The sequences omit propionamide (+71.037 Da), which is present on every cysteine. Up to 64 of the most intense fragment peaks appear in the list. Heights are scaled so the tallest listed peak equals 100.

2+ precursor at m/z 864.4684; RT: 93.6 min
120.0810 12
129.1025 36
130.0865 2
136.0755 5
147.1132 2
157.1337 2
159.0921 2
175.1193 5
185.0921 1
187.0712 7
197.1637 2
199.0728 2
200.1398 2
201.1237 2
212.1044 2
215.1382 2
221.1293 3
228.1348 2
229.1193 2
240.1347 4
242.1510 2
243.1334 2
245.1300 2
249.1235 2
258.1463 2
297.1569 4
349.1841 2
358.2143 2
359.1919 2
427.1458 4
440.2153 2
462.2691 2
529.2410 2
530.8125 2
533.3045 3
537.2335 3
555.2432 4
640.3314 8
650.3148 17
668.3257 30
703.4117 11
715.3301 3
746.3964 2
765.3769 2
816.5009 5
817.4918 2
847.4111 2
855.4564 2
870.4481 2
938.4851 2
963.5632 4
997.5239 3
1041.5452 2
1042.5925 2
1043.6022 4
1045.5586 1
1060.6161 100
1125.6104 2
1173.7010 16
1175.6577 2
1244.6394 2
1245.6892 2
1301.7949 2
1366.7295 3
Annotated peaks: 175.1193 [y_1], 349.1841 [y_3], 462.2691 [y_4], 533.3045 [y_5], 703.4117 [y_7], 816.5009 [y_8], 963.5632 [y_9], 1060.6161 [y_10], 530.8125 [y_10++], 1173.7010 [y_11], 1301.7949 [y_12], 427.1458 [b_4], 555.2432 [b_5], 668.3257 [b_6], 765.3769 [b_7], 537.2335 [b_5-H2O], 650.3148 [b_6-H2O], 640.3314 [a_6], 187.0712 [EG internal], 201.1237 [LS internal], 240.1347 [EK-H2O internal], 242.1510 [GLA internal], 245.1300 [PF internal], 258.1463 [EK internal], 358.2143 [LPF internal], 359.1919 [ALSS internal], 120.0810 [immonium F]
Proposed sequence: [Gln->pyro-Glu]-QEGEKLPFLGLALSSR
Chance of being right: 0.99
Other contenders: none
Modifications: cyclisation to pyroglutamate on the N-terminus | Monoisotopic mass: 1726.9254 Da | Cleavages seen: 10 of 15 | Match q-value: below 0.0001 | Taxon: Homo sapiens | Neutral mass: 1726.922 Da

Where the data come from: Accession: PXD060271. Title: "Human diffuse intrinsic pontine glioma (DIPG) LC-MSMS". The sample analysed here came from Homo sapiens. Protease for the digest: trypsin. Instrument: Q Exactive HF (fragmentation by HCD).